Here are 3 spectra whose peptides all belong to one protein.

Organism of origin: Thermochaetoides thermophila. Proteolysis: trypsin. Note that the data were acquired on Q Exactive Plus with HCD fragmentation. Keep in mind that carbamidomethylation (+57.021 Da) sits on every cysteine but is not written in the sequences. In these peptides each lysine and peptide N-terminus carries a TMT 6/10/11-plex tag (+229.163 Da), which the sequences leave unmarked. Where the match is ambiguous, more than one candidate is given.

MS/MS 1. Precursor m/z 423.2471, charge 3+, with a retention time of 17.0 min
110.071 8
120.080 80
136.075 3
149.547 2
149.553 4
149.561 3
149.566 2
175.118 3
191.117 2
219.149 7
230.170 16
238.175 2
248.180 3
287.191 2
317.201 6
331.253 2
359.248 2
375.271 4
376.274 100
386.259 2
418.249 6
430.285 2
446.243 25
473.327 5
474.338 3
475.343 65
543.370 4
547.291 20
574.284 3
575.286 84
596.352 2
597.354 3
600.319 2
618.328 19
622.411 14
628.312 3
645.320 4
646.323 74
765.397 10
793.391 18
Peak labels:
- y1 +K, 376.27
- y2 +V, 475.34
- y2 2+, 238.18
- y3 +F, 622.41
- b1 +S, 317.20
- b2 +E, 446.24
- b3 +E, 575.29
- b4 +A, 646.32
- b5 +F, 793.39
- y1-NH3, 359.25
- b4-H2O, 628.31
- a2, 418.25
- a3, 547.29
- a4, 618.33
- a5, 765.40
- immonium F, 120.08
- tag ion, 230.17
Sequence: SEEAFVK
Estimated confidence: almost certain
Close rivals: none close

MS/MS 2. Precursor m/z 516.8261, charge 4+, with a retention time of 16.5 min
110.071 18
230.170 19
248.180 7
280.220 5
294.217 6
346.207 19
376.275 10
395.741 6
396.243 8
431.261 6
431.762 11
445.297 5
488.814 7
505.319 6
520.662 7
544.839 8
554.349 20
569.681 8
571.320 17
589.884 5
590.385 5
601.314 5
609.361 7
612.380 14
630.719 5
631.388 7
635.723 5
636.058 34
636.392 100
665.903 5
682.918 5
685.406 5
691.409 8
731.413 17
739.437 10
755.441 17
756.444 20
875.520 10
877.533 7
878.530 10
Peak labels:
- y1 +K, 376.28
- y2 +E, 505.32
- y4 +PE, 731.41
- y5 2+ +K, 544.84
- y6 2+ +E, 609.36
- y7 2+ +L, 665.90
- y8 2+ +F, 739.44
- b1 2+ +K, 294.22
- b4 2+ +FLE, 488.81
- b5 3+ +K, 445.30
- b7 3+ +PE, 520.66
- tag ion, 230.17
Sequence: KFLEKPEEK
Estimated confidence: almost certain
Close rivals: none close
Looks chimeric with: PINHVALPTTPR/3 at m/z 515.64, with b3 554.35, y5 571.32, b4 691.41, y7 755.44

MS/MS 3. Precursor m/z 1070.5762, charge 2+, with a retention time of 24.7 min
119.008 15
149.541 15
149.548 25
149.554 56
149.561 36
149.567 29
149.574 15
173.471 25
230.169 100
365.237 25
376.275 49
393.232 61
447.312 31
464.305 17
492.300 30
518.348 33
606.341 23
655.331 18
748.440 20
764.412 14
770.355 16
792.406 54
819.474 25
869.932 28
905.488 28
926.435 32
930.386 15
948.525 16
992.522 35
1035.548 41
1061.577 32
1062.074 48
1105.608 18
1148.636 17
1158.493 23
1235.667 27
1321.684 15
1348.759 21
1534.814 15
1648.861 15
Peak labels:
- y1 +K, 376.28
- y2 +A, 447.31
- y3 +A, 518.35
- y5 +TE, 748.44
- y6 +A, 819.47
- y7 +E, 948.53
- y8 +S, 1035.55
- y9 +L, 1148.64
- y10 +S, 1235.67
- y11 +L, 1348.76
- y13 +GE, 1534.81
- y14 +N, 1648.86
- b1 +Y, 393.23
- b2 +V, 492.30
- b3 +N, 606.34
- b5 +GE, 792.41
- b6 +L, 905.49
- b7 +S, 992.52
- b8 +L, 1105.61
- b10 +SE, 1321.68
- a1, 365.24
- a2, 464.31
- a5, 764.41
- precursor-H2O 2+, 1061.58
- precursor-NH3 2+, 1062.07
- tag ion, 230.17
Sequence: YVNGELSLSEATEAAK
Estimated confidence: almost certain
Close rivals: none close

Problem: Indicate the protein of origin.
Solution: protein disulfide-isomerase (CTHT_0065740, G0SGB6, Chaetomium thermophilum).

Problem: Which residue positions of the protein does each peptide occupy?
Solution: SEEAFVK (238-244), YVNGELSLSEATEAAK (277-292), KFLEKPEEK (357-365).

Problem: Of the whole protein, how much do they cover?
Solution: The peptides cover 32 of the 372 residues, i.e. 9%.